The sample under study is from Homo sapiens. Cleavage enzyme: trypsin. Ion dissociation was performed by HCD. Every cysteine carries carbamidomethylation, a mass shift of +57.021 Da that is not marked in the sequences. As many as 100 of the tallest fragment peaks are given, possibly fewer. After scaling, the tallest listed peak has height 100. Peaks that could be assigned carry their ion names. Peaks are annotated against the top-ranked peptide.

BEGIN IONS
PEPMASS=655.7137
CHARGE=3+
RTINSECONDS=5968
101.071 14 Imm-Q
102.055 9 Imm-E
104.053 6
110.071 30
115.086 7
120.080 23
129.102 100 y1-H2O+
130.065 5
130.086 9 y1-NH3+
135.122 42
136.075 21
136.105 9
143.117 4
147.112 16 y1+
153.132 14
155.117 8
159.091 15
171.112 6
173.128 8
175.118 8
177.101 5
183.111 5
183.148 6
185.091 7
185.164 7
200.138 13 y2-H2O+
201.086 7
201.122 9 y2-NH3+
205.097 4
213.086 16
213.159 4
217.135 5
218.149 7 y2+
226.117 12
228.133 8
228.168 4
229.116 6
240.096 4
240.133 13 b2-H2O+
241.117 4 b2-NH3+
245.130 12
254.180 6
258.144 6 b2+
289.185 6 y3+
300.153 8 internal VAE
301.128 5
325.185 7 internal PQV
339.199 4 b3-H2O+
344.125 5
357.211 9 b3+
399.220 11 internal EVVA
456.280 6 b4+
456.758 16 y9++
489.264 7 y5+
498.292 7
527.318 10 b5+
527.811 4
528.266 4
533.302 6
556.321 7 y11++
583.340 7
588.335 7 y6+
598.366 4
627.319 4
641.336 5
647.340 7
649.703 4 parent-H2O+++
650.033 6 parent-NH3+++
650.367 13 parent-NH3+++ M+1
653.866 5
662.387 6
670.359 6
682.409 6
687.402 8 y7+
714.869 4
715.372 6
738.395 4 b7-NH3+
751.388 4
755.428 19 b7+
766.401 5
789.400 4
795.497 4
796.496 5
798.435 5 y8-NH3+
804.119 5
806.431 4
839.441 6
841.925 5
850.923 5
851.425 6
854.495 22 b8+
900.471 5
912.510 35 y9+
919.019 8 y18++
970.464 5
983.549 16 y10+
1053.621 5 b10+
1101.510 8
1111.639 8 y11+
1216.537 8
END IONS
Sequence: KEVVAEVVKAPQVVAEAAK
Match probability: 99%
PTMs: none
Theoretical neutral mass: 1964.1306 Da
Error: -5.8 ppm
Explained intensity: 48%
Source protein: H/ACA ribonucleoprotein complex subunit DKC1 (DKC1, O60832)
Residues the ladder does not order: E6-V7, P11-Q12, A15-E16